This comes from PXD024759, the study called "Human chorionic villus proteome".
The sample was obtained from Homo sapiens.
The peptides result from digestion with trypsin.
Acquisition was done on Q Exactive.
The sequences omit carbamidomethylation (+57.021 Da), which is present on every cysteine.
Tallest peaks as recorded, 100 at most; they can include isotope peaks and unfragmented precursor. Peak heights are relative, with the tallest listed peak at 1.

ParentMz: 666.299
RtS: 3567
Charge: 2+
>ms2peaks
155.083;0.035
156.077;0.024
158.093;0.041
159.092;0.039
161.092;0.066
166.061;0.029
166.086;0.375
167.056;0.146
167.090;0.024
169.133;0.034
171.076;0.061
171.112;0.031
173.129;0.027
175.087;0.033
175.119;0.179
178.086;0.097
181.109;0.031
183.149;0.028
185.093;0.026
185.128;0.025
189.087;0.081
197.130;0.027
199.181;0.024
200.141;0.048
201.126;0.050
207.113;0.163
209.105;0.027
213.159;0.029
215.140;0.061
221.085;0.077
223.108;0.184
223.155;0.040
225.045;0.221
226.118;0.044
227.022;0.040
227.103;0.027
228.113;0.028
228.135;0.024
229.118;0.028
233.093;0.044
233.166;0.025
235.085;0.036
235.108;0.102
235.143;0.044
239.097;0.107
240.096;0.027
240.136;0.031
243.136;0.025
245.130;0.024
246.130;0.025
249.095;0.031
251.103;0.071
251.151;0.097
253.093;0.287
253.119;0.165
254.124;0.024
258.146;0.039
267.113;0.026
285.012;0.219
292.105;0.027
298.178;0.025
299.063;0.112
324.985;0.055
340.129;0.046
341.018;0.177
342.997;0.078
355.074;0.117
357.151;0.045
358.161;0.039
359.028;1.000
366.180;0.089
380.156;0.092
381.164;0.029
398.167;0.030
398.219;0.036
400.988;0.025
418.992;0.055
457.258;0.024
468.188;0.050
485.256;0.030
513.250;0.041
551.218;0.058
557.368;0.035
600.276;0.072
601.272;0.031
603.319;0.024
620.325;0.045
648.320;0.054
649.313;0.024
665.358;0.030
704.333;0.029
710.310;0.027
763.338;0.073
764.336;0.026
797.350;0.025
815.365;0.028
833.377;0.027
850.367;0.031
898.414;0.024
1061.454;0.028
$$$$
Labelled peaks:
* 166.086 = y1
* 167.090 = y1 isotope
* 223.108 = a2
* 233.093 = b2-H2O
* 235.108 = y2-H2O
* 251.103 = b2
* 253.119 = y2
* 254.124 = y2 isotope
* 380.156 = b3-H2O
* 398.167 = b3
* 648.320 = b5
* 763.338 = b6
* 764.336 = b6 isotope
* 850.367 = b7
* 1061.454 = b9-H2O
Assignment: YSFLHDSQTSF
P(correct): 99%
Intensity explained: 19%
Bonds covered: 7 of 10
Neutral mass: 1330.583 Da